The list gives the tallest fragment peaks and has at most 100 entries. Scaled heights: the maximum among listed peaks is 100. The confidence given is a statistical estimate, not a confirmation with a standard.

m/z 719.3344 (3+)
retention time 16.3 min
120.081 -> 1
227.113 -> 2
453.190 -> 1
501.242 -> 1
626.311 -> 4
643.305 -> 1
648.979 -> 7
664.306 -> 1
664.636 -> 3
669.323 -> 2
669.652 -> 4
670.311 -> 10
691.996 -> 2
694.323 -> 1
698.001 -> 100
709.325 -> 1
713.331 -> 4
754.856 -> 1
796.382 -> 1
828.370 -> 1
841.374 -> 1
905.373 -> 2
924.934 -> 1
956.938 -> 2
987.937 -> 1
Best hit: SRQEM[+15.9949]QEVQSSRSGRGGNF
Estimated confidence: 90%
Mods: oxidation on M5
Molecular formula: C84H138N32O33S
Mass error: -0.5 ppm
Intensity explained: 78%
Backbone bonds with an ion: 5 of 18
Source protein: Heterogeneous nuclear ribonucleoproteins A2/B1 (HNRNPA2B1, P22626)
Location: 189-207
Protein's organism: Homo sapiens
Neutral mass: 2154.981 Da
Order taken from the database: S1-R2, Q3-E4, Q6-E7, V8-R12, S13-F19
Peak labels: 120.081 [imm. F]; 227.113 [b2-NH3]; 453.190 [b7++]; 501.242 [b4]; 626.311 [y12++]; 694.323 [y7]; 698.001 [precursor-CH4SO+++]; 713.331 [precursor-H2O+++]; 754.856 [y14++]; 796.382 [y15-CH4SO++]; 828.370 [y15++]; 841.374 [b7-CH4SO]; 905.373 [b7]; 956.938 [y17++]

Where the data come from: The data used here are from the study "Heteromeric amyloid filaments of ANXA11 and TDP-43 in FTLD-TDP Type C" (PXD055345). The sample was taken from Homo sapiens. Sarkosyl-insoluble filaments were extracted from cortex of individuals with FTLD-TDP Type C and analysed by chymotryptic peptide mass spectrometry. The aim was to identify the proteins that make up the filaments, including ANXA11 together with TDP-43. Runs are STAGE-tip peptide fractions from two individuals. Experimental condition: material: prefrontal cortex, sarkosyl-insoluble filament extract; clinical group: FTLD-TDP type C; extract: sarkosyl-insoluble, chymotrypsin digest; fraction: 2. Peptides were produced with chymotrypsin as the protease. Tandem mass spectra were obtained on Q Exactive Plus by means of HCD fragmentation.